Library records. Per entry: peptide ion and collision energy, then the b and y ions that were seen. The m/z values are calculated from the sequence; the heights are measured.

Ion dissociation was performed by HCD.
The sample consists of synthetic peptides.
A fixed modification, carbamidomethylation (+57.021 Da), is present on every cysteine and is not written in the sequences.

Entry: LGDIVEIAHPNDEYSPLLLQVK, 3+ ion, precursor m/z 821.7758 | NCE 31
147.113:5 "y1+"
171.113:12 "b2+"
246.181:10 "y2+"
286.140:100 "b3+"
374.240:13 "y3+"
399.224:11 "b4+"
405.776:6 "y7++"
487.324:14 "y4+"
498.292:5 "b5+"
600.408:11 "y5+"
627.335:4 "b6+"
713.492:4 "y6+"
758.406:8 "y13++"
810.545:24 "y7+"
826.936:10 "y14++"
862.454:5 "y15++"
875.918:2 "b16++"
897.577:11 "y8+"
918.996:8 "y16++"
948.515:3 "b9+"
983.518:21 "y17++"
1033.052:30 "y18++"
1060.640:6 "y9+"
1089.594:7 "y19++"
1147.107:6 "y20++"
1175.618:12 "y21++"
1189.683:5 "y10+"
1304.710:1 "y11+"
1403.680:2 "b13+"
1418.753:3 "y12+"
1515.805:32 "y13+"
1566.743:1 "b14+"
1652.864:2 "y14+"
1723.901:1 "y15+"

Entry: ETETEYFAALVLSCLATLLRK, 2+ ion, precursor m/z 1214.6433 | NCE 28
231.098:4 "b2+"
303.214:15 "y2+"
360.140:3 "b3+"
416.298:12 "y3+"
461.188:8 "b4+"
529.382:13 "y4+"
590.230:18 "b5+"
630.430:26 "y5+"
701.467:18 "y6+"
753.294:26 "b6+"
814.551:10 "y7+"
838.500:9 "y15++"
900.362:14 "b7+"
920.032:16 "y16++"
971.399:21 "b8+"
974.582:30 "y8+"
984.553:9 "y17++"
1035.077:15 "y18++"
1042.436:34 "b9+"
1061.614:75 "y9+"
1099.598:8 "y19++"
1150.122:11 "y20++"
1155.520:31 "b10+"
1174.698:100 "y10+"
1254.589:27 "b11+"
1273.766:78 "y11+"
1367.673:6 "b12+"
1386.850:45 "y12+"
1457.887:45 "y13+"
1528.924:36 "y14+"
1675.993:20 "y15+"
1839.056:4 "y16+"

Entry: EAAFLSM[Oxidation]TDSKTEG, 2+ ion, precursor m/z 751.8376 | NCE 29
201.087:45 "b2+"
205.082:6 "y2+"
272.124:83 "b3+"
306.130:13 "y3+"
419.193:31 "b4+"
434.225:17 "y4+"
442.687:1 "y8++"
486.203:4 "y9++"
521.257:24 "y5+"
532.277:13 "b5+"
542.745:4 "y10++"
616.279:9 "y11++"
619.309:4 "b6+"
636.284:14 "y6+"
649.800:3 "b12++"
651.798:3 "y12++"
737.331:24 "y7+"
766.344:2 "b7+"
884.367:21 "y8+"
971.399:100 "y9+"
1069.451:3 "b10+"
1084.483:45 "y10+"
1197.546:3 "b11+"
1231.551:19 "y11+"
1298.593:4 "b12+"
1302.588:7 "y12+"

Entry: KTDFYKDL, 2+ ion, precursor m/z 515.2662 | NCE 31
132.102:21 "y1+"
230.150:17 "b2+"
247.129:69 "y2+"
345.177:24 "b3+"
375.224:57 "y3+"
449.719:100 "b7++"
492.245:21 "b4+"
538.287:24 "y4+"
655.309:43 "b5+"
685.356:24 "y5+"
783.404:45 "b6+"
800.383:38 "y6+"
898.430:10 "b7+"
901.430:60 "y7+"

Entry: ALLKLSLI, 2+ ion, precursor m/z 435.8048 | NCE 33
132.102:100 "y1+"
185.128:68 "b2+"
245.186:21 "y2+"
298.213:14 "b3+"
426.307:8 "b4+"
539.392:20 "b5+"
573.397:34 "y5+"
626.424:44 "b6+"
686.481:77 "y6+"
739.508:14 "b7+"

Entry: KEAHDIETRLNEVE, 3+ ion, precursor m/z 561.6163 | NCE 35
148.060:57 "y1+"
233.624:2 "b4++"
247.129:7 "y2+"
258.145:2 "b2+"
291.138:11 "b5++"
329.182:4 "b3+"
347.680:3 "b6++"
412.201:3 "b7++"
466.241:10 "b4+"
540.775:7 "b9++"
581.268:16 "b5+"
597.317:3 "b10++"
654.339:28 "b11++"
694.352:4 "b6+"
718.860:100 "b12++"
759.400:2 "y6+"
768.394:10 "b13++"
823.394:4 "b7+"
860.447:4 "y7+"
989.490:5 "y8+"
1080.543:2 "b9+"
1102.574:2 "y9+"

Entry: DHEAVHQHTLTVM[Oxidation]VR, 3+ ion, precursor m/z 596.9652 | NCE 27
175.119:18 "y1+"
253.093:100 "b2+"
382.136:27 "b3+"
409.183:9 "b7++"
453.173:18 "b4+"
477.712:27 "b8++"
486.768:27 "y8++"
528.236:18 "b9++"
550.798:9 "y9++"
552.241:18 "b5+"
619.327:27 "y10++"
621.339:27 "y5+"
668.861:18 "y11++"
689.300:18 "b6+"
704.380:45 "y12++"
734.423:27 "y6+"
768.901:82 "y13++"
835.471:36 "y7+"
972.530:9 "y8+"

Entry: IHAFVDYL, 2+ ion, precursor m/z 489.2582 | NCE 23
132.102:81 "y1+"
251.150:10 "b2+"
295.165:33 "y2+"
322.187:8 "b3+"
342.179:4 "b6++"
423.711:8 "b7++"
469.256:14 "b4+"
568.324:18 "b5+"
683.351:100 "b6+"
846.414:98 "b7+"

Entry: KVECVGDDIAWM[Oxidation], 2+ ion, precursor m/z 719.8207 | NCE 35
166.053:100 "y1+"
228.171:3 "b2+"
352.133:66 "y2+"
357.213:6 "b3+"
423.170:7 "y3+"
517.244:4 "b4+"
616.312:8 "b5+"
673.334:2 "b6+"
788.361:6 "b7+"
903.388:24 "b8+"
1016.472:11 "b9+"
1087.509:21 "b10+"
1273.588:2 "b11+"

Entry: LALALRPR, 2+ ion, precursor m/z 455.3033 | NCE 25
175.119:25 "y1+"
185.128:78 "b2+"
271.182:5 "y4++"
272.172:41 "y2+"
298.213:39 "b3+"
306.701:13 "y5++"
363.243:100 "y6++"
369.250:23 "b4+"
398.761:65 "y7++"
428.273:15 "y3+"
482.334:5 "b5+"
541.357:27 "y4+"
612.394:45 "y5+"
638.435:25 "b6+"
725.478:37 "y6+"
735.488:11 "b7+"
796.515:11 "y7+"

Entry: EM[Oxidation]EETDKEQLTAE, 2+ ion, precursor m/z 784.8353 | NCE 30
148.060:72 "y1+"
219.098:100 "y2+"
277.085:47 "b2+"
320.145:44 "y3+"
406.128:14 "b3+"
433.229:9 "y4+"
504.695:4 "b8++"
535.170:9 "b4+"
561.288:2 "y5+"
568.724:20 "b9++"
625.266:9 "b10++"
636.218:5 "b5+"
646.796:2 "y11++"
675.790:12 "b11++"
711.309:7 "b12++"
751.245:7 "b6+"
818.425:8 "y7+"
879.340:4 "b7+"
933.452:12 "y8+"
1008.383:13 "b8+"
1034.500:22 "y9+"
1136.441:26 "b9+"
1163.543:10 "y10+"
1249.525:22 "b10+"
1292.585:20 "y11+"
1350.573:6 "b11+"

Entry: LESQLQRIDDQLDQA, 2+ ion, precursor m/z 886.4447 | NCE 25
218.114:78 "y2+"
243.134:42 "b2+"
330.166:8 "b3+"
333.140:73 "y3+"
446.225:33 "y4+"
458.225:21 "b4+"
542.293:3 "b9++"
571.309:18 "b5+"
574.283:15 "y5+"
599.807:12 "b10++"
663.836:73 "b11++"
689.310:9 "y6+"
699.367:11 "b6+"
720.378:41 "b12++"
721.865:4 "y12++"
765.381:12 "y13++"
777.892:100 "b13++"
804.337:7 "y7+"
829.903:2 "y14++"
841.921:63 "b14++"
855.468:37 "b7+"
917.421:7 "y8+"
968.552:50 "b8+"
1073.522:21 "y9+"
1083.579:46 "b9+"
1198.606:48 "b10+"
1201.581:21 "y10+"
1314.665:13 "y11+"
1326.665:62 "b11+"
1439.749:76 "b12+"
1442.723:3 "y12+"
1529.755:9 "y13+"
1554.776:65 "b13+"